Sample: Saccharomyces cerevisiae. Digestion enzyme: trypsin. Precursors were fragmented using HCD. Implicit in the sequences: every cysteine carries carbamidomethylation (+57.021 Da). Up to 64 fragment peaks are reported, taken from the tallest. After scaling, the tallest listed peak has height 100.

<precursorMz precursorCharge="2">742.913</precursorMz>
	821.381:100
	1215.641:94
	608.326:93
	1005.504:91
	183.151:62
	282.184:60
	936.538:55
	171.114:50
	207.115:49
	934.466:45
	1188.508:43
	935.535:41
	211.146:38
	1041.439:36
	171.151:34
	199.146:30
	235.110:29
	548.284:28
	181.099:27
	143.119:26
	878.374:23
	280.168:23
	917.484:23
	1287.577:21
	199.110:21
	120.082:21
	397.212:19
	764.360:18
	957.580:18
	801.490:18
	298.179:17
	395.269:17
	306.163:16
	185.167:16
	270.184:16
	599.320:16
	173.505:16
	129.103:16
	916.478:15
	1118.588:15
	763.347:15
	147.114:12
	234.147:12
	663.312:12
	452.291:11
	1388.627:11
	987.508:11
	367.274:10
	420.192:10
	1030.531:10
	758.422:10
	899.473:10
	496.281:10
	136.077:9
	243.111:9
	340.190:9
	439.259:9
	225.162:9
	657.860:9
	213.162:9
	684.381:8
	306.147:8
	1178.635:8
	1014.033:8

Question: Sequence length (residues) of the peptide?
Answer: Residue count: 16.

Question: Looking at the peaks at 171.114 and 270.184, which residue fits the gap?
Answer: The peaks are 99.070 apart, matching valine (V) with residue mass 99.068.

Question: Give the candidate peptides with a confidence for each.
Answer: GIVPIALGTDTAGSGR
P(correct): 0.99
Also possible: -

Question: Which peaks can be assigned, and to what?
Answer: 143.119 (a2+); 171.114 (b2+); 270.184 (b3+); 282.184 (int(PIA)); 395.269 (int(PIAL)); 452.291 (int(PIALG)); 548.284 (y6+); 599.320 (y13-H2O++); 608.326 (y13++); 657.860 (y14++); 663.312 (y7+); 764.360 (y8+); 821.381 (y9+); 934.466 (y10+); 1005.504 (y11+); 1118.588 (y12+); 1215.641 (y13+)